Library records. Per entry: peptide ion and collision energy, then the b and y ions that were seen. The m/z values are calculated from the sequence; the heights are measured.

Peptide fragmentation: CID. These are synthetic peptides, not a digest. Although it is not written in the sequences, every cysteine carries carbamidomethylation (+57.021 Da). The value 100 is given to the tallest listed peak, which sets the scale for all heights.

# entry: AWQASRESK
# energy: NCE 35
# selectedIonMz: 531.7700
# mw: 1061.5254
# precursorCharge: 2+
m/z        I(rel)     Ion
234.14     64         y2
258.12     45         b2
303.66     3          y5^2
363.19     4          y3
386.18     24         b3
403.21     48         y7^2
415.20     3          b7^2
457.22     9          b4
458.72     9          b8^2
496.25     54         y8^2
519.29     7          y4
606.32     33         y5
677.36     85         y6
700.35     7          b6
805.42     84         y7
829.40     100        b7
916.43     24         b8
//

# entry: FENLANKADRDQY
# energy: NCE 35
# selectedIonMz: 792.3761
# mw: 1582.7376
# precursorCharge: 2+
m/z        I(rel)     Ion
277.12     16         b2
310.14     6          y2
384.17     2          y6^2
391.16     25         b3
409.21     1          b7^2
425.17     3          y3
444.73     1          b8^2
502.25     3          b9^2
504.25     11         b4
505.24     6          y8^2
540.76     8          y9^2
575.28     13         b5
580.30     14         b10^2
581.27     57         y4
597.30     12         y10^2
637.81     40         b11^2
654.32     100        y11^2
689.33     11         b6
696.29     39         y5
701.84     82         b12^2
718.84     10         y12^2
767.33     73         y6
817.42     3          b7
888.46     12         b8
895.43     31         y7
1003.48    31         b9
1009.47    62         y8
1080.51    72         y9
1159.59    7          b10
1193.59    11         y10
1274.61    28         b11
1307.63    7          y11
//

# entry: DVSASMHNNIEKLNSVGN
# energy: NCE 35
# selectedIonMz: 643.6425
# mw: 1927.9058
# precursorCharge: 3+
m/z        I(rel)     Ion
190.08     3          y2
215.10     4          b2
289.15     1          y3
302.13     1          b3
376.18     3          y4
478.70     3          b9^2
487.27     2          y9^2
490.23     2          y5
535.24     14         b10^2
591.24     4          b6
599.76     18         b11^2
601.31     2          y11^2
603.31     3          y6
663.81     1          b12^2
669.84     1          y12^2
720.35     8          b13^2
728.30     2          b7
731.40     5          y7
735.36     2          y13^2
777.37     18         b14^2
778.88     9          y14^2
814.40     7          y15^2
820.89     11         b15^2
842.35     11         b8
857.91     91         y16^2
860.45     22         y8
870.42     100        b16^2
898.93     51         b17^2
956.39     5          b9
973.53     1          y9
1069.47    3          b10
1198.52    4          b11
//

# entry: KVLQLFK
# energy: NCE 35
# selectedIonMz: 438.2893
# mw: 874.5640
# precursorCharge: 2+
m/z        I(rel)     Ion
147.11     22         y1
228.17     14         b2
294.18     27         y2
324.71     7          y5^2
341.25     3          b3
365.24     3          b6^2
374.24     100        y6^2
407.27     21         y3
469.31     11         b4
535.32     2          y4
582.40     36         b5
648.41     58         y5
729.47     52         b6
747.48     33         y6
//